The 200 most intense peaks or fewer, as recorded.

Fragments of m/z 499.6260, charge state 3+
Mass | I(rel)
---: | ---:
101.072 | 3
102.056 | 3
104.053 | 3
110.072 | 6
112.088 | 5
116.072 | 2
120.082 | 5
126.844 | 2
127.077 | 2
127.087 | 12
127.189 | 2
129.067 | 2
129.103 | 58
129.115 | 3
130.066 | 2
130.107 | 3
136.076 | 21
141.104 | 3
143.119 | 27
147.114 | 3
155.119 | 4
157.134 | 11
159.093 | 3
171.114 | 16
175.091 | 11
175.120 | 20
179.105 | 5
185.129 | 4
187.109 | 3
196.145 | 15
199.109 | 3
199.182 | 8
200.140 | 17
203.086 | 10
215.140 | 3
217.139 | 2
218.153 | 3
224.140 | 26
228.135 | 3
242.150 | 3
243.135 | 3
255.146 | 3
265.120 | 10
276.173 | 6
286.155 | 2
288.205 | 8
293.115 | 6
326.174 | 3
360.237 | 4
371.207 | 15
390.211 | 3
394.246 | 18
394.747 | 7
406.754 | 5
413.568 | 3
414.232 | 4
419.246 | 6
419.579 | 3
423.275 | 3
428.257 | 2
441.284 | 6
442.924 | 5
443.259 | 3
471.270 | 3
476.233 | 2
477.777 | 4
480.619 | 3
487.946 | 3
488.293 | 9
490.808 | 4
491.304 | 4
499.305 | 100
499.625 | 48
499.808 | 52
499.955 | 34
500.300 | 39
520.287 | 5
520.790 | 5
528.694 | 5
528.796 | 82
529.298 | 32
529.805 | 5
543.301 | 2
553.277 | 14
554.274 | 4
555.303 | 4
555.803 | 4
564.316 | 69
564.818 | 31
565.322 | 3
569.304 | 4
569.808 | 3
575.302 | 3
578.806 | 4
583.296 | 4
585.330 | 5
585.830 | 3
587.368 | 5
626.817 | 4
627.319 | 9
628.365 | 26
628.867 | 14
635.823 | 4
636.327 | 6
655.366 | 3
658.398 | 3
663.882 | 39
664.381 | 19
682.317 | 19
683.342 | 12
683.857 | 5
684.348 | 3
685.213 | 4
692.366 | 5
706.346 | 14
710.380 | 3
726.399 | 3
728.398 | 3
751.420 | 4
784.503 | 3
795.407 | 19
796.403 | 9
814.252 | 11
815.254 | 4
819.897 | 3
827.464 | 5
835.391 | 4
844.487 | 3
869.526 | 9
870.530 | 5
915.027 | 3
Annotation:
ion	m/z
y1	175.12
y6 2+	394.25
y9 2+	528.80
y10 2+	564.32
y11 2+	628.37
y11 3+	419.25
y12 2+	663.88
y12 3+	442.92
y13 3+	480.62
b2	171.11
b3	242.15
b5	441.28
b8	710.38
y8-H2O 2+	471.27
y9-NH3 2+	520.29
y10-H2O 2+	555.30
y10-NH3 2+	555.80
y12-NH3 2+	655.37
b3-H2O	224.14
b5-H2O	423.28
a2	143.12
precursor 3+	499.63
internal LA-CO	157.13
internal LA	185.13
internal AK	200.14
internal EL-CO	215.14
internal EL	243.14
imm E	102.06
imm R-NH3	112.09
imm R	129.12
y6 2+ 13C	394.75
y11 3+ 13C	419.58
y12 3+ 13C	443.26
precursor 3+ 13C	499.96
y9-NH3 2+ 13C	520.79
y9 2+ 13C	529.30
y9 2+ 13C2	529.81
y10 2+ 13C	564.82
y10 2+ 13C2	565.32
y11 2+ 13C	628.87
y12 2+ 13C	664.38
Putative peptide: GLAKAPGDTELLRR
Confidence: highly likely, 90%
Alternative assignments: n/a
Molecular formula: C64H113N21O20; Calculated mass: 1495.8471 Da; Intensity explained: 46%; Bonds covered: 7 of 13; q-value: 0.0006; Protein match: Carbamoyl phosphate synthase large chain (carB, A0A8S0XCU6); Residues: 470-483; Neutral mass: 1495.856 Da; Order taken from the database: P6-D8, T9-R13

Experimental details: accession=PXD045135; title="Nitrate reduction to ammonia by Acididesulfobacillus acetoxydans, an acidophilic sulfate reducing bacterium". Source species: Acididesulfobacillus acetoxydans. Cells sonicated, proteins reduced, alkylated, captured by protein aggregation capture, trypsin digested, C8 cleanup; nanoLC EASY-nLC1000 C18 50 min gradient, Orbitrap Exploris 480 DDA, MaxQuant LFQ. Recorded for this sample: strain: DSM 29876; material: cells; medium: anoxic basal medium with glycerol and yeast extract; time: mid-exponential phase; treatment: sulfate as electron acceptor (20 mM sulfate). Proteolytic enzyme: trypsin. The instrument was Orbitrap Exploris 480, and the fragmentation method was HCD.